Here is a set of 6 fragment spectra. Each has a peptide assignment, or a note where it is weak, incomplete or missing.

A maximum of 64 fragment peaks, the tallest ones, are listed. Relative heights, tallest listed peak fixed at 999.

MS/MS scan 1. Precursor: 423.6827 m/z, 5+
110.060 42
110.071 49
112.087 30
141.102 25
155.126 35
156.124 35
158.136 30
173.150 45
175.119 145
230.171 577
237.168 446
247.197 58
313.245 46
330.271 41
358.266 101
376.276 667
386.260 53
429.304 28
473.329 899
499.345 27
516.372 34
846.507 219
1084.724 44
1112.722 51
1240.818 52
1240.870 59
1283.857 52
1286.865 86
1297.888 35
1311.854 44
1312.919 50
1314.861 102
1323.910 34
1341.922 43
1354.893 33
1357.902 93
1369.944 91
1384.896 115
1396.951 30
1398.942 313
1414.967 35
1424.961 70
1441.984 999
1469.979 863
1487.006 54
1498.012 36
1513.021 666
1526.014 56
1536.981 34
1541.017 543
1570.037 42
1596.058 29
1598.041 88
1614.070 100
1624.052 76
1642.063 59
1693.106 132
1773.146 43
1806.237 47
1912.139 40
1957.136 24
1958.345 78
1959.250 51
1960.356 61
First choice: K[+229.1629]PK[+229.1629]K[+229.1629]ATGAATPK[+229.1629] (fair, 75%) / [+229.1629]-KPK[+229.1629]K[+229.1629]ATGAATPK[+229.1629] (speculative, 10%)
Too few site-determining ions to place the modification firmly.
Source protein: Histone H1.4 (H1-4, P10412)
Explained peaks for the leading candidate:
110.060 42 ?
110.071 49 ?
112.087 30 ?
141.102 25 ?
155.126 35 ?
156.124 35 ?
158.136 30 ?
173.150 45 ?
175.119 145 ?
230.171 577 cleaved tag
237.168 446 y2(2+)
247.197 58 ?
313.245 46 ?
330.271 41 a1
358.266 101 y1-H2O
376.276 667 y1
386.260 53 ?
429.304 28 int. K[+229.1629]A
473.329 899 y2
499.345 27 ?
516.372 34 ?
846.507 219 ?
1084.724 44 ?
1112.722 51 ?
1240.818 52 ?
1240.870 59 b5
1283.857 52 ?
1286.865 86 ?
1297.888 35 ?
1311.854 44 ?
1312.919 50 ?
1314.861 102 ?
1323.910 34 b6-H2O
1341.922 43 b6
1354.893 33 ?
1357.902 93 ?
1369.944 91 ?
1384.896 115 ?
1396.951 30 ?
1398.942 313 b7
1414.967 35 ?
1424.961 70 ?
1441.984 999 a8
1469.979 863 b8
1487.006 54 ?
1498.012 36 ?
1513.021 666 a9
1526.014 56 ?
1536.981 34 ?
1541.017 543 b9
1570.037 42 ?
1596.058 29 ?
1598.041 88 ?
1614.070 100 a10
1624.052 76 b10-H2O
1642.063 59 b10
1693.106 132 ?
1773.146 43 ?
1806.237 47 ?
1912.139 40 ?
1957.136 24 ?
1958.345 78 ?
1959.250 51 ?
1960.356 61 ?

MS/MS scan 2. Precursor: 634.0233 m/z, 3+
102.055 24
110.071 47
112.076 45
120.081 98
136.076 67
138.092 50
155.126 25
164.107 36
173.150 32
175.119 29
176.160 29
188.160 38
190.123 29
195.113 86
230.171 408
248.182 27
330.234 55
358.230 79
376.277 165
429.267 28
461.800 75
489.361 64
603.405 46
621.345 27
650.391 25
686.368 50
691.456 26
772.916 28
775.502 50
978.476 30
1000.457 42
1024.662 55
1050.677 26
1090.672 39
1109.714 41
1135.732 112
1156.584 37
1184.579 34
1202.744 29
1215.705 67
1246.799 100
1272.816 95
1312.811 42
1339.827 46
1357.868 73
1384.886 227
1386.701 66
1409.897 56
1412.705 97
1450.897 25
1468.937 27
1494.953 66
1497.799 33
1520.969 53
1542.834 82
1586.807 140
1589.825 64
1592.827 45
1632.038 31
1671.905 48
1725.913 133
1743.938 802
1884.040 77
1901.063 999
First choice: [+229.1629]-QAQEYEALLNIK[+229.1629], carrying a sodium ion in place of a proton (+21.982 Da) at an undetermined site (tentative, 40%) / other (tentative, 60%)
Explained peaks:
102.055 24 imm. E
110.071 47 ?
112.076 45 ?
120.081 98 ?
136.076 67 imm. Y
138.092 50 ?
155.126 25 ?
164.107 36 ?
173.150 32 ?
175.119 29 ?
176.160 29 ?
188.160 38 ?
190.123 29 ?
195.113 86 ?
230.171 408 cleaved tag
248.182 27 ?
330.234 55 a1
358.230 79 b1
376.277 165 y1
429.267 28 b2
461.800 75 ?
489.361 64 y2
603.405 46 y3
621.345 27 ?
650.391 25 ?
686.368 50 b4
691.456 26 ?
772.916 28 ?
775.502 50 ?
978.476 30 ?
1000.457 42 b6
1024.662 55 ?
1050.677 26 ?
1090.672 39 ?
1109.714 41 ?
1135.732 112 ?
1156.584 37 a8
1184.579 34 b8
1202.744 29 ?
1215.705 67 ?
1246.799 100 ?
1272.816 95 ?
1312.811 42 ?
1339.827 46 ?
1357.868 73 ?
1384.886 227 ?
1386.701 66 ?
1409.897 56 ?
1412.705 97 ?
1450.897 25 ?
1468.937 27 ?
1494.953 66 ?
1497.799 33 ?
1520.969 53 ?
1542.834 82 y11
1586.807 140 ?
1589.825 64 ?
1592.827 45 ?
1632.038 31 ?
1671.905 48 ?
1725.913 133 ?
1743.938 802 ?
1884.040 77 ?
1901.063 999 ?

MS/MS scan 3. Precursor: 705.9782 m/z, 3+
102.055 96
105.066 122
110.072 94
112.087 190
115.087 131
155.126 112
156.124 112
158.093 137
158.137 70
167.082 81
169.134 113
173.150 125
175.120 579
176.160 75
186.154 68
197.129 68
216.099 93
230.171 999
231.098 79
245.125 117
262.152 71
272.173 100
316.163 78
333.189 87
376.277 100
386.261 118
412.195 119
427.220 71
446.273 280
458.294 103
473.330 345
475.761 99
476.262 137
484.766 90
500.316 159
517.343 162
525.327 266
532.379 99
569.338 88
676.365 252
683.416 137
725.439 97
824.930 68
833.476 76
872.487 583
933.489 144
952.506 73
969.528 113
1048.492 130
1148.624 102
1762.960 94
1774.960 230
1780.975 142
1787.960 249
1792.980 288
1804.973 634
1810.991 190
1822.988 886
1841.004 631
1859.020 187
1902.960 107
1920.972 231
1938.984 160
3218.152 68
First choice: [+229.1629]-GGRS[+79.9663]RS[+79.9663]SS[+79.9663]PVTELASR (tentative, 40%) / [+229.1629]-GGRS[+79.9663]RSS[+79.9663]S[+79.9663]PVTELASR (speculative, 30%) / [+229.1629]-GGRSRS[+79.9663]S[+79.9663]S[+79.9663]PVTELASR (speculative, 15%) / [+229.1629]-GGRS[+79.9663]RS[+79.9663]S[+79.9663]SPVTELASR (speculative, 5%)
Too few site-determining ions to place the modification firmly.
Source protein: Serine/arginine repetitive matrix protein 2 (SRRM2, Q9UQ35)
Explained peaks for the leading candidate:
102.055 96 imm. E
105.066 122 ?
110.072 94 ?
112.087 190 imm. R-NH3
115.087 131 ?
155.126 112 ?
156.124 112 ?
158.093 137 y1-NH3
158.137 70 ?
167.082 81 ?
169.134 113 ?
173.150 125 ?
175.120 579 y1
176.160 75 ?
186.154 68 ?
197.129 68 ?
216.099 93 ?
230.171 999 cleaved tag
231.098 79 ?
245.125 117 y2-NH3
262.152 71 y2
272.173 100 ?
316.163 78 y3-NH3
333.189 87 y3
376.277 100 ?
386.261 118 ?
412.195 119 ?
427.220 71 int. PVTE
446.273 280 y4
458.294 103 ?
473.330 345 ?
475.761 99 ?
476.262 137 ?
484.766 90 ?
500.316 159 b3
517.343 162 ?
525.327 266 ?
532.379 99 ?
569.338 88 b4-H3PO4
676.365 252 y6
683.416 137 ?
725.439 97 b5-H3PO4
824.930 68 ?
833.476 76 ?
872.487 583 y8
933.489 144 ?
952.506 73 ?
969.528 113 ?
1048.492 130 ?
1148.624 102 ?
1762.960 94 ?
1774.960 230 ?
1780.975 142 ?
1787.960 249 ?
1792.980 288 ?
1804.973 634 ?
1810.991 190 ?
1822.988 886 ?
1841.004 631 ?
1859.020 187 ?
1902.960 107 ?
1920.972 231 ?
1938.984 160 ?
3218.152 68 ?

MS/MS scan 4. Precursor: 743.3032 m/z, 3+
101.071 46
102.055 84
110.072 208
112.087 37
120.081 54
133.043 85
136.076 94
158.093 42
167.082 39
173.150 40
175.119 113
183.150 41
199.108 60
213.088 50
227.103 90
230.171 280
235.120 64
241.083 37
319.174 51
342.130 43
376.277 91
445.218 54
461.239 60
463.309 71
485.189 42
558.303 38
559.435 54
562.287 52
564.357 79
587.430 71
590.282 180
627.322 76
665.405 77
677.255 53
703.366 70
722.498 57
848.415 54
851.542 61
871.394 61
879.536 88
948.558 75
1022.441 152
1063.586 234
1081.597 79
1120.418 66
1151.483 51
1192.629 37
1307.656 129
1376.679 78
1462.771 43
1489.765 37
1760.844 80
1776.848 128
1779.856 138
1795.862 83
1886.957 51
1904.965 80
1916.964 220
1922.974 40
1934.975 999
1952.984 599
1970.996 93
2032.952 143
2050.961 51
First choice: [+229.1629]-K[+229.1629]YES[+79.9663]DEDS[+79.9663]LGS[+79.9663]SGR (tentative, 40%) / other (tentative, 60%)
Explained peaks:
101.071 46 ?
102.055 84 imm. E
110.072 208 ?
112.087 37 imm. R-NH3
120.081 54 ?
133.043 85 ?
136.076 94 imm. Y
158.093 42 y1-NH3
167.082 39 ?
173.150 40 ?
175.119 113 y1
183.150 41 ?
199.108 60 ?
213.088 50 ?
227.103 90 ?
230.171 280 cleaved tag
235.120 64 ?
241.083 37 ?
319.174 51 y3
342.130 43 ?
376.277 91 ?
445.218 54 y5-H3PO4
461.239 60 ?
463.309 71 ?
485.189 42 y9-H3PO4(2+)
558.303 38 y6-H3PO4
559.435 54 a1
562.287 52 ?
564.357 79 ?
587.430 71 b1
590.282 180 ?
627.322 76 ?
665.405 77 ?
677.255 53 ?
703.366 70 ?
722.498 57 a2
848.415 54 ?
851.542 61 a3
871.394 61 ?
879.536 88 b3
948.558 75 b4-H3PO4
1022.441 152 ?
1063.586 234 b5-H3PO4
1081.597 79 ?
1120.418 66 ?
1151.483 51 ?
1192.629 37 b6-H3PO4
1307.656 129 b7-H3PO4
1376.679 78 ?
1462.771 43 ?
1489.765 37 ?
1760.844 80 ?
1776.848 128 ?
1779.856 138 ?
1795.862 83 ?
1886.957 51 ?
1904.965 80 ?
1916.964 220 ?
1922.974 40 ?
1934.975 999 ?
1952.984 599 ?
1970.996 93 ?
2032.952 143 ?
2050.961 51 ?

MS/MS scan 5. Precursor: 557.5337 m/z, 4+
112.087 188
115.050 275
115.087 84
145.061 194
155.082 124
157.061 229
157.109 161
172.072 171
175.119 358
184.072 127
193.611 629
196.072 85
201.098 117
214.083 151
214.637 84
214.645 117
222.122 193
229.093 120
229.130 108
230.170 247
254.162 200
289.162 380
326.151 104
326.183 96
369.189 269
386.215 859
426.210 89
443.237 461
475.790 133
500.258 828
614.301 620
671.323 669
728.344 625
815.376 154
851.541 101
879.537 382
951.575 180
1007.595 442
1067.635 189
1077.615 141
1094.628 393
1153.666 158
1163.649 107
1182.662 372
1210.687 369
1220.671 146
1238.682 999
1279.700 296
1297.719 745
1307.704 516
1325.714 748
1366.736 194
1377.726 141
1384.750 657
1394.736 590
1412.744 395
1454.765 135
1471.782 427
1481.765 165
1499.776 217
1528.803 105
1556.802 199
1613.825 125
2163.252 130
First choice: RPGPGGK[+229.1629]AGSSGSSSGGGGGGPGGR (firm, 99%)
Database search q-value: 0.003
Source protein: Protein PRRC2A (PRRC2A, P48634)
Explained peaks:
112.087 188 imm. R-NH3
115.050 275 int. GG
115.087 84 ?
145.061 194 int. GS
155.082 124 int. PG
157.061 229 ?
157.109 161 y1-H2O
172.072 171 int. GGG
175.119 358 y1
184.072 127 ?
193.611 629 y4(2+)
196.072 85 ?
201.098 117 ?
214.083 151 ?
214.637 84 ?
214.645 117 ?
222.122 193 y5(2+)
229.093 120 int. GGGG
229.130 108 ?
230.170 247 cleaved tag
254.162 200 b2
289.162 380 y3
326.151 104 ?
326.183 96 ?
369.189 269 y4-NH3
386.215 859 y4
426.210 89 y5-NH3
443.237 461 y5
475.790 133 b8(2+)
500.258 828 y6
614.301 620 y8
671.323 669 y9
728.344 625 y10
815.376 154 y11
851.541 101 a7
879.537 382 b7
951.575 180 ?
1007.595 442 b9
1067.635 189 ?
1077.615 141 ?
1094.628 393 b10
1153.666 158 ?
1163.649 107 b11-H2O
1182.662 372 ?
1210.687 369 a12
1220.671 146 b12-H2O
1238.682 999 b12
1279.700 296 ?
1297.719 745 a13
1307.704 516 b13-H2O
1325.714 748 b13
1366.736 194 ?
1377.726 141 ?
1384.750 657 a14
1394.736 590 b14-H2O
1412.744 395 b14
1454.765 135 ?
1471.782 427 a15
1481.765 165 b15-H2O
1499.776 217 b15
1528.803 105 a16
1556.802 199 b16
1613.825 125 b17
2163.252 130 ?

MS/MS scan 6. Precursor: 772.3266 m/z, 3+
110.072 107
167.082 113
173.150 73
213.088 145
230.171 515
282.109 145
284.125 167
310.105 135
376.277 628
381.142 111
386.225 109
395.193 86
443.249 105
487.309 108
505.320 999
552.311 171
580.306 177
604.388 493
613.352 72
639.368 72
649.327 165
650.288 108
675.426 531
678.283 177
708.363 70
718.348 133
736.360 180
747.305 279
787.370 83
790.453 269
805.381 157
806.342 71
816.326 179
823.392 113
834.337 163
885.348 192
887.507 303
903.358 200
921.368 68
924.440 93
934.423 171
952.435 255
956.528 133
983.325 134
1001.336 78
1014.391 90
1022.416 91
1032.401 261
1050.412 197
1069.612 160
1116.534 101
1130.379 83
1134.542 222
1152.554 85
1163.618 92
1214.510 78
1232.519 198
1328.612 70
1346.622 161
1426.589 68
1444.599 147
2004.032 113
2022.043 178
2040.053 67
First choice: [+229.1629]-SS[+79.9663]GHS[+79.9663]SSELS[+79.9663]PDAVEK[+229.1629] (tentative, 60%) / [+229.1629]-S[+79.9663]SGHS[+79.9663]SSELS[+79.9663]PDAVEK[+229.1629] (speculative, 25%) / other (speculative, 15%)
Too few site-determining ions to place the modification firmly.
Source protein: Serine/arginine repetitive matrix protein 2 (SRRM2, Q9UQ35)
Explained peaks for the leading candidate:
110.072 107 imm. H
167.082 113 ?
173.150 73 ?
213.088 145 int. PD
230.171 515 cleaved tag
282.109 145 ?
284.125 167 int. PDA
310.105 135 ?
376.277 628 y1
381.142 111 ?
386.225 109 b2-H3PO4
395.193 86 ?
443.249 105 b3-H3PO4
487.309 108 y2-H2O
505.320 999 y2
552.311 171 ?
580.306 177 b4-H3PO4
604.388 493 y3
613.352 72 ?
639.368 72 ?
649.327 165 ?
650.288 108 a4
675.426 531 y4
678.283 177 b4
708.363 70 ?
718.348 133 ?
736.360 180 ?
747.305 279 b5-H3PO4
787.370 83 ?
790.453 269 y5
805.381 157 ?
806.342 71 ?
816.326 179 ?
823.392 113 ?
834.337 163 b6-H3PO4
885.348 192 ?
887.507 303 y6
903.358 200 ?
921.368 68 b7-H3PO4
924.440 93 ?
934.423 171 ?
952.435 255 ?
956.528 133 y7-H3PO4
983.325 134 ?
1001.336 78 b7-H2O
1014.391 90 ?
1022.416 91 ?
1032.401 261 ?
1050.412 197 b8-H3PO4
1069.612 160 y8-H3PO4
1116.534 101 ?
1130.379 83 b8-H2O
1134.542 222 ?
1152.554 85 ?
1163.618 92 ?
1214.510 78 ?
1232.519 198 ?
1328.612 70 ?
1346.622 161 ?
1426.589 68 ?
1444.599 147 ?
2004.032 113 ?
2022.043 178 ?
2040.053 67 ?

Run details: The sample is from Homo sapiens. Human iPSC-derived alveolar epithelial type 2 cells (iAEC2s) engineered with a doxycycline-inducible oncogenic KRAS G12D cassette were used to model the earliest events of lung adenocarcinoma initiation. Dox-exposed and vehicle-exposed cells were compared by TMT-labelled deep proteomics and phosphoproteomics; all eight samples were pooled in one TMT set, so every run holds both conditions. Digestion of the proteins employed trypsin. Spectrometer: Q Exactive HF-X. Multiply charged fragments may be listed at their singly charged m/z, since the data were charge-deconvoluted.